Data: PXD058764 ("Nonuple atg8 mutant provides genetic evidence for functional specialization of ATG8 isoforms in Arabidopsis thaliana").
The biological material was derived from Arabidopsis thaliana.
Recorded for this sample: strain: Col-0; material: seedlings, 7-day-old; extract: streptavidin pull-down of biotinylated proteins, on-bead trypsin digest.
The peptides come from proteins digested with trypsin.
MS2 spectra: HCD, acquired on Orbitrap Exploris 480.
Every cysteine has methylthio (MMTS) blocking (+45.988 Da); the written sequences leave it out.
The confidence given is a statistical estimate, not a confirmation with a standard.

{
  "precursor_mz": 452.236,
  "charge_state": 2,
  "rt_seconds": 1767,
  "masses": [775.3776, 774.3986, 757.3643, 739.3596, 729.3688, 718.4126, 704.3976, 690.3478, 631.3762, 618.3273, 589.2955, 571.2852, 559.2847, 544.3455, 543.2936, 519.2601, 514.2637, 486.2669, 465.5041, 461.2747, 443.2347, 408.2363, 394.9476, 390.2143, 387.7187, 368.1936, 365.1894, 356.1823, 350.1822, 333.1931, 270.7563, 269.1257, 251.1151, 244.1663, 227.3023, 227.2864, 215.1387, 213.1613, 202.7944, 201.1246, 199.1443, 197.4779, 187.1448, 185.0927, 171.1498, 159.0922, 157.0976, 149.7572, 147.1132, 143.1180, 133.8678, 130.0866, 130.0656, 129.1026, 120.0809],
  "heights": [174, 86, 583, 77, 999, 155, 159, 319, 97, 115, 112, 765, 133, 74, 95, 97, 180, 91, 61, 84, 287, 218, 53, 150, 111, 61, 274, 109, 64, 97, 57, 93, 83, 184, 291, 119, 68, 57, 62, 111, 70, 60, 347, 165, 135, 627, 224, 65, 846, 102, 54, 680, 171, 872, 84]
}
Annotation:
m/z 129.10: y1-H2O
m/z 130.09: y1-NH3
m/z 147.11: y1
m/z 159.09: immonium W
m/z 269.13: b2-NH3
m/z 333.19: y2
m/z 368.19: b3-NH3
m/z 387.72: y6++
m/z 390.21: y3
m/z 443.23: parent-H2O++
m/z 486.27: a4
m/z 514.26: b4
m/z 519.26: y4
m/z 543.29: a5
m/z 571.29: b5
m/z 618.33: y5
m/z 729.37: a6
m/z 739.36: b6-H2O
m/z 757.36: b6
Top hit: ERVEGWK
Confidence in the match: near certain, 99%
Not ruled out: n/a
Molecular formula: C40H62N12O12 | Theoretical neutral mass: 902.4610 Da | Observed mass: 902.457 Da | Residues the ladder does not order: none